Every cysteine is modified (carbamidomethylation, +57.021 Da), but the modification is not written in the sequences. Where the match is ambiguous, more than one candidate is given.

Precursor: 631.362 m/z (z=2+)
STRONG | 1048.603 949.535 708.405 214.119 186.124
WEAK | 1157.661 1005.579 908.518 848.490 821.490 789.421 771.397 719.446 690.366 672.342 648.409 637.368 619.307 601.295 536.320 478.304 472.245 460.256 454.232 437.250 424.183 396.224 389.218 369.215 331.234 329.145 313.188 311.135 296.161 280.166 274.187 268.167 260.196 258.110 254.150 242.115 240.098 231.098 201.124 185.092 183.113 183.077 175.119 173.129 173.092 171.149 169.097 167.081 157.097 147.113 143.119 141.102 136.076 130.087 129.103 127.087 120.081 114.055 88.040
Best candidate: NVVTEAGLFAIK
Est. probability: 99%
Mods: none; Molecular formula: C58H96N14O17; Protein match: AAA+ ATPase domain-containing protein (BJF96_g2144, A0A2J8FDP9); Residues: 347-358; Taxon: Verticillium dahliae
Peak identities: 120.081 imm(F), 129.103 y1-18, 130.087 y1-17, 147.113 y1, 173.129 internal-VT-28, 183.113 internal-VT-18, 186.124 a2, 201.124 internal-VT, 214.119 b2, 231.098 internal-TE, 240.098 internal-EAG-18, 258.110 internal-EAG, 260.196 y2, 296.161 b3-17, 313.188 b3, 331.234 y3, 389.218 internal-AGLF, 396.224 b4-18, 478.304 y4, 648.409 y6, 719.446 y7, 848.490 y8, 949.535 y9, 1048.603 y10

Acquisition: The origin of the sample is Verticillium dahliae JR2. Sample conditions: strain: JR2; material: mycelium; medium: simulated xylem medium; time: 2 days; extract: GFP pull-down eluate. Enzyme used for proteolysis: trypsin. Recorded on Q Exactive HF. Fragment m/z values are singly charged equivalents where a charge could be assigned, and as recorded otherwise.